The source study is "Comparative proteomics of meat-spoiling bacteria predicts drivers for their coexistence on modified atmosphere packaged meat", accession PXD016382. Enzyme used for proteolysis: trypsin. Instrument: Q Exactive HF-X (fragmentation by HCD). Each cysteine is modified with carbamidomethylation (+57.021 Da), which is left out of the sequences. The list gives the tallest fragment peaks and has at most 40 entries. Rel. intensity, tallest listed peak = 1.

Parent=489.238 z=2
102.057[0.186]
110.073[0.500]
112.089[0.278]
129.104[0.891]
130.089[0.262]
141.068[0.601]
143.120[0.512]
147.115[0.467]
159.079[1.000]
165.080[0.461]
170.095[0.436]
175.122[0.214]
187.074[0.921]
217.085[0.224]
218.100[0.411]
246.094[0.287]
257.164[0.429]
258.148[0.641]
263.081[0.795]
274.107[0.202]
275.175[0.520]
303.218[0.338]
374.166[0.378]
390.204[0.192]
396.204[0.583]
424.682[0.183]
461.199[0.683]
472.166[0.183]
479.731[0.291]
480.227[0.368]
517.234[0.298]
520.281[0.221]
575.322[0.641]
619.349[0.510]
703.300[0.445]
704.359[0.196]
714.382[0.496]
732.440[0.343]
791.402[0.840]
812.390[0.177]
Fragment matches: y1 +K (147.12); y2 +Q (275.18); y3 +D (390.20); y5 +GK (575.32); y7 +SE (791.40); y7(2+) (396.20); b2 +GE (187.07); b3 +S (274.11); b7 (703.30); y1-H2O (129.10); y1-NH3 (130.09); y2-H2O (257.16); y2-NH3 (258.15); a2 (159.08); parent-H2O(2+) (480.23); internal-ES (217.09); imm. E (102.06)
Sequence: GESEGKDQK
How sure: 99%
Share of listed intensity explained: 50%
Bonds covered: 6 of 8
Peptide ends: one end was not made by the enzyme
Order not fixed by the main ion series: G1-E2, G5-K6